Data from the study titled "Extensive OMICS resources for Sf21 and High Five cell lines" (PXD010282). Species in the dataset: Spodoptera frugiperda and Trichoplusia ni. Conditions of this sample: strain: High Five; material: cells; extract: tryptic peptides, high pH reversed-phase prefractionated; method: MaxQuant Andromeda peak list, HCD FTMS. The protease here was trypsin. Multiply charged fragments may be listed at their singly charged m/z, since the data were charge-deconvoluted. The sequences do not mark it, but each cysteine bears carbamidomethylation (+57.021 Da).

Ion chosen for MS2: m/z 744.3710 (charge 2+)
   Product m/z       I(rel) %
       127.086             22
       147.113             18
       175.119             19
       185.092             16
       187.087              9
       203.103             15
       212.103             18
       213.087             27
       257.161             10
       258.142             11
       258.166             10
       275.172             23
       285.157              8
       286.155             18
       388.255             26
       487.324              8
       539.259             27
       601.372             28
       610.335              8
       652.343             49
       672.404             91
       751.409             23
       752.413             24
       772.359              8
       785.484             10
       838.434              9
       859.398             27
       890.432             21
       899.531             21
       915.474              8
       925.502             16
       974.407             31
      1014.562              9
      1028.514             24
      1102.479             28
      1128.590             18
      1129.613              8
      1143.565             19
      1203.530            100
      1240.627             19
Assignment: ETENDNIANVLQK (prob. 0.99)
Modified residues: none
Formula: C61H102N18O25
Calculated mass: 1486.7264 Da
Share of listed intensity explained: 39%
Cleavages seen: 10 of 12
From protein: Importin-7 isoform X1 (LOC113508374, A0A7E5X1V3)
Neutral mass: 1486.727 Da
Marked peaks: 147.113: y1 | 203.103: a2 | 213.087: b2-H2O | 257.161: y2-H2O | 258.142: y2-NH3 | 275.172: y2 | 285.157: internal-ANV | 388.255: y3 | 487.324: y4 | 601.372: y5 | 672.404: y6 | 785.484: y7 | 899.531: y8 | 1014.562: y9 | 1128.590: y10 | 1240.627: y11-NH3